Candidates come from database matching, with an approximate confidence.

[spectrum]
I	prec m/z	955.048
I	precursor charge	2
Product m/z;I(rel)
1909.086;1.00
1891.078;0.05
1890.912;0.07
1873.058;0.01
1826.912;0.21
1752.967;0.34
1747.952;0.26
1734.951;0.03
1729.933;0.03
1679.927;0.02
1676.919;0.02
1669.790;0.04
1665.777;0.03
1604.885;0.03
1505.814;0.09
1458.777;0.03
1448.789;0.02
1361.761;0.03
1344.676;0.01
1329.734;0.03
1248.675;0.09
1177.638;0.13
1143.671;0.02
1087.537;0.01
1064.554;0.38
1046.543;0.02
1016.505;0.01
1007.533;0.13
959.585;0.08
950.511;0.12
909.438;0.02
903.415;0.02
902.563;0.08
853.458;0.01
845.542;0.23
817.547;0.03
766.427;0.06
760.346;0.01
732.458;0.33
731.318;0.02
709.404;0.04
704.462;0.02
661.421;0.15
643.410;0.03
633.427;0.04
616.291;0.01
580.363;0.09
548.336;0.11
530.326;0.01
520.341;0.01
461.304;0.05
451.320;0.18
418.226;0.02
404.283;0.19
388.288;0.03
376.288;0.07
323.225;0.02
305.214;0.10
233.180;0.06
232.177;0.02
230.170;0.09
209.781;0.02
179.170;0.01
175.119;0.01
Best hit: [TMTpro]-VGSLAIGGPSGEEK[TMTpro]
Assignment confidence: 0.99
Other contenders: none
Calculated mass: 1908.0813 Da
Share of listed intensity explained: 72%
Bonds covered: 13 of 13
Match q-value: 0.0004
Protein's organism: Python bivittatus
Residues whose order the peaks leave open: none
Peak assignments: 1909.086 prec; 1064.554 y8; 732.458 b5; 845.542 b6; 404.283 b1; 451.320 y1; 661.421 b4; 1177.638 y9; 1007.533 y7; 950.511 y6; 548.336 b3; 305.214 whole tag; 1248.675 y10; 1505.814 y13; 580.363 y2; 902.563 b7; 959.585 b8; 376.288 a1; 766.427 y4; 461.304 b2; 709.404 y3; 633.427 a4; 643.410 b4-H2O; 1361.761 y11; 1458.777 b13; 1329.734 b12; 817.547 a6; 1046.543 y8-H2O; 1448.789 y12; 1143.671 b10; 704.462 a5; 520.341 a3; 853.458 y5; 530.326 b3-H2O

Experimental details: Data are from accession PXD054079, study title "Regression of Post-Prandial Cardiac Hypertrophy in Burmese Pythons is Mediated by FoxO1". Sample: Python bivittatus. The sample: material: heart ventricle tissue; mixed: pooled feeding timepoints (TMT multiplex). Protease for the digest: trypsin. These spectra were measured on Q Exactive HF-X. Fragments with a clear isotope pattern were recalculated as singly charged ions.